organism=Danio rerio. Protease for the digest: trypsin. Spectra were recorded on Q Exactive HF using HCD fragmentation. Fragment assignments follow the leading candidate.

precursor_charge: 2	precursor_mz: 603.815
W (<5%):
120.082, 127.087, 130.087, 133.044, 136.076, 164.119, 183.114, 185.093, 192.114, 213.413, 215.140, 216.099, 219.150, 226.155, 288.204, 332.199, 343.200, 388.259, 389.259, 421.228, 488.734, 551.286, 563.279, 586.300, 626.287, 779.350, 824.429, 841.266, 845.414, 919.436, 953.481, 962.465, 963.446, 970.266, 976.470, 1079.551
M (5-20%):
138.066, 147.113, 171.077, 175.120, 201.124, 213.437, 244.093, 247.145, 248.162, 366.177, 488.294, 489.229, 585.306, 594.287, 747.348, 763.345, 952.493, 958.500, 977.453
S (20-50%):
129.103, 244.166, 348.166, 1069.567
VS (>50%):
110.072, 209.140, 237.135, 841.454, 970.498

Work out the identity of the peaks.
110.072 (immonium H), 175.120 (y1), 209.140 (a2), 216.099 (internal NE-CO), 237.135 (b2), 244.093 (internal NE), 288.204 (y2), 348.166 (b3-H2O), 366.177 (b3), 421.228 (y7^2), 824.429 (y7-NH3), 841.454 (y7), 919.436 (b8), 952.493 (y8-H2O), 970.498 (y8), 1069.567 (y9)

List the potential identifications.
HVEPNNEVIR
Chance of being right: 99%
Other possibilities: none